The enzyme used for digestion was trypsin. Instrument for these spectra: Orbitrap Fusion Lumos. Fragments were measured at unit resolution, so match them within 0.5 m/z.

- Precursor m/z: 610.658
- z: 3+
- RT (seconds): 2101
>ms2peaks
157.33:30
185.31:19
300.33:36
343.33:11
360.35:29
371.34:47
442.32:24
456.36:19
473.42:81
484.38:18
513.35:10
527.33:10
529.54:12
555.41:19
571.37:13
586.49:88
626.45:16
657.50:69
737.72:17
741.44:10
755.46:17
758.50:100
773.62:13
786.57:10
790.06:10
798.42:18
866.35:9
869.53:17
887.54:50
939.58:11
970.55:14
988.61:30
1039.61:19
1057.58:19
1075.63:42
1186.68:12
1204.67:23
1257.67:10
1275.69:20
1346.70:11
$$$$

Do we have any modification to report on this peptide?
The answer is no.

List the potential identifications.
AIDALAAESTETALINAR (confident)

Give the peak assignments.
185.31 = b2+, 300.33 = b3+, 343.33 = a4+ or y3-NH3+, 360.35 = y3+, 371.34 = b4+, 456.36 = y4-NH3+ or a5+, 473.42 = y4+, 484.38 = b5+, 529.54 = y10-H2O++, 555.41 = b6+, 586.49 = y5+, 626.45 = b7+, 657.50 = y6+, 741.44 = y7-NH3+, 755.46 = b8+, 758.50 = y7+, 869.53 = y8-H2O+, 887.54 = y8+, 988.61 = y9+, 1075.63 = y10+, 1186.68 = y11-H2O+, 1204.67 = y11+, 1275.69 = y12+, 1346.70 = y13+